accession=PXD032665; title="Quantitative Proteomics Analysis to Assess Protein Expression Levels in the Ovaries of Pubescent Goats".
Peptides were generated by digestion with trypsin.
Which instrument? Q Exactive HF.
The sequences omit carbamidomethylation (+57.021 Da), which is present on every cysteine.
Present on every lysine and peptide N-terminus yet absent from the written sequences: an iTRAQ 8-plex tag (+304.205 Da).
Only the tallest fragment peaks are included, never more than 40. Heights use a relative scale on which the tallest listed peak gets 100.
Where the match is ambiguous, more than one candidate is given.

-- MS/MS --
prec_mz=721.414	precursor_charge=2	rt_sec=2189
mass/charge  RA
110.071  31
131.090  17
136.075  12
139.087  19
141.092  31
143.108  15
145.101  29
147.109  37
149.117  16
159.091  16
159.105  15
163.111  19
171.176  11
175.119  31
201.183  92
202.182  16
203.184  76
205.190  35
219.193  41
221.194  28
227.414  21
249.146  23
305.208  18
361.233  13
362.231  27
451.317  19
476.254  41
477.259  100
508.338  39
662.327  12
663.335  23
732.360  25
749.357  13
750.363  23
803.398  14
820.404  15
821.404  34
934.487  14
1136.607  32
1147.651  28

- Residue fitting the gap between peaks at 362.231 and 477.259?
  With a residue mass of 115.027, aspartate (D) matches the gap of 115.028.

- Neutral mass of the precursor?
  Multiplying (m/z − 1.00728) by 2 gives a neutral mass of 1440.813 Da.

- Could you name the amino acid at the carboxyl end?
  K, lysine.

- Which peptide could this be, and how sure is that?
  {"GDWSALGK": "99%"}

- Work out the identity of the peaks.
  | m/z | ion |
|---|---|
| 159.091 | immonium W |
| 305.208 | intact tag |
| 362.231 | b1 |
| 451.317 | y1 |
| 477.259 | b2 |
| 508.338 | y2 |
| 663.335 | b3 |
| 732.360 | b4-H2O |
| 750.363 | b4 |
| 803.398 | b5-H2O |
| 821.404 | b5 |
| 934.487 | b6 |